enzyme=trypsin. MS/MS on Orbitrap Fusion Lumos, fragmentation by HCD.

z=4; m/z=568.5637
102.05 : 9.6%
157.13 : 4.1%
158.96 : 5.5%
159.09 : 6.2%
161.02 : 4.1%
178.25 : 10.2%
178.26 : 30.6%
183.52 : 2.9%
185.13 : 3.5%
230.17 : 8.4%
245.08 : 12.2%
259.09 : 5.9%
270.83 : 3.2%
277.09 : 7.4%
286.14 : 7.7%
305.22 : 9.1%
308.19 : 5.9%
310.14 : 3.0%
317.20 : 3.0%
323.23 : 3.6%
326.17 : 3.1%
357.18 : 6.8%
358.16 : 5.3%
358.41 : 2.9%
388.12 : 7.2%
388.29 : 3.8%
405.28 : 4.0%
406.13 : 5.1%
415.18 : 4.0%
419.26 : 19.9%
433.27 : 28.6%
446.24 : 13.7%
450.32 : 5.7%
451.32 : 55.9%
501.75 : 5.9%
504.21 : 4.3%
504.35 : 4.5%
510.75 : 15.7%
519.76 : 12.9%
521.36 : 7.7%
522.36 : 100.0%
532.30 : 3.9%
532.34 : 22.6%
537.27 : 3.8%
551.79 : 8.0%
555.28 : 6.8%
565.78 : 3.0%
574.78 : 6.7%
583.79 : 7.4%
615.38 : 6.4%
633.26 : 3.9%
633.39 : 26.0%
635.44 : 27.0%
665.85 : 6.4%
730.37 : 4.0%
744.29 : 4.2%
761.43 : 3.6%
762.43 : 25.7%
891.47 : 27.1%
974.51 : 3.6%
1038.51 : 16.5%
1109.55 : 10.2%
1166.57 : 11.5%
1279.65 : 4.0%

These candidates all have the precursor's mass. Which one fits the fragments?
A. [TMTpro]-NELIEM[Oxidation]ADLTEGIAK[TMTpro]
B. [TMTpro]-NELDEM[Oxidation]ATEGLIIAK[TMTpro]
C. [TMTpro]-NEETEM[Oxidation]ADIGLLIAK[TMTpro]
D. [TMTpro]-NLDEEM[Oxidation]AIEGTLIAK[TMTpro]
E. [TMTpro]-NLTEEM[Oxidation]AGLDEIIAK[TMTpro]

E; [TMTpro]-NLTEEM[Oxidation]AGLDEIIAK[TMTpro]. Matched b and y ions per candidate: 4 for A, 4 for B, 4 for C, 5 for D and 12 for E.

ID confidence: 90%
Labelled peaks: [(102.05, "imm. E"), (157.13, "internal IA-CO"), (185.13, "internal IA"), (245.08, "internal DE"), (259.09, "internal EE"), (277.09, "internal EM[Oxidation]"), (286.14, "internal GLD"), (305.22, "cleaved tag"), (357.18, "internal AGLD"), (358.16, "internal LDE"), (388.12, "internal EEM[Oxidation]-H2O"), (406.13, "internal EEM[Oxidation]"), (415.18, "internal GLDE"), (419.26, "b1"), (451.32, "y1"), (504.35, "a2"), (522.36, "y2"), (532.34, "b2"), (615.38, "b3-H2O"), (633.39, "b3"), (635.44, "y3"), (762.43, "b4"), (891.47, "b5"), (974.51, "b6-CH4SO"), (1038.51, "b6"), (1109.55, "b7"), (1166.57, "b8"), (1279.65, "b9")]